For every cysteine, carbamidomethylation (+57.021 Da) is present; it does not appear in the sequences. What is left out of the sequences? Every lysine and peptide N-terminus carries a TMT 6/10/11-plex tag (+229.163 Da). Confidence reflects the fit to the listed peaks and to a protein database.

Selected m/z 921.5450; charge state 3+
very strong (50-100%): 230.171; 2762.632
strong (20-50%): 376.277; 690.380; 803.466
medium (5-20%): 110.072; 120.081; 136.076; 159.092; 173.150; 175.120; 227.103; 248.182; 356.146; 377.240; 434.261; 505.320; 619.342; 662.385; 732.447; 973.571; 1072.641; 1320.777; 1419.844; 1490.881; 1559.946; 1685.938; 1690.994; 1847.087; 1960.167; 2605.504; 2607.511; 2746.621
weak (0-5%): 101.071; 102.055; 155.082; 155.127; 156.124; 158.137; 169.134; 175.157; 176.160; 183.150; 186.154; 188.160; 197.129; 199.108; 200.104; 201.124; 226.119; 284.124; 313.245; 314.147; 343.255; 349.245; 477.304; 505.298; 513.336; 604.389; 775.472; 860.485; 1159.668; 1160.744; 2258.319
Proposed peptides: {"FGANAILGVSLAVCKAGAVEK": "99%"}
Modifications: only the fixed ones
Elemental formula: C116[13C]12H215N28[15N]3O33S
Monoisotopic mass: 2761.6133 Da
Mass error: -0.0 ppm
Explained intensity: 67%
Observed mass: 2761.613 Da
Interpreted peaks: 102.055 = imm(E), 120.081 = imm(F), 200.104 = int AGA, 230.171 = intact tag, 314.147 = int GANA, 349.245 = a1, 376.277 = y1, 377.240 = b1, 434.261 = b2, 477.304 = a3, 505.298 = b3, 505.320 = y2, 604.389 = y3, 619.342 = b4, 662.385 = a5, 690.380 = b5, 732.447 = y5, 775.472 = a6, 803.466 = b6, 973.571 = b8, 1072.641 = b9, 1159.668 = b10, 1160.744 = y7, 1320.777 = y8, 1419.844 = y9, 1490.881 = y10, 1690.994 = y12, 1847.087 = y14, 1960.167 = b15, 2258.319 = b19, 2762.632 = prec

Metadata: The sample was obtained from Homo sapiens. Conditions of this sample: strain: iPSC line with NKX2-1 GFP and SFTPC tdTomato reporters; material: iPSC-derived alveolar epithelial type 2 cells; genotype: doxycycline-inducible KRAS G12D in AAVS1; extract: whole proteome; tmt mix: doxycycline vs vehicle. The sample was digested using trypsin. Instrument | Q Exactive HF-X. Fragment peaks have been charge-reduced to 1+ wherever their charge could be determined.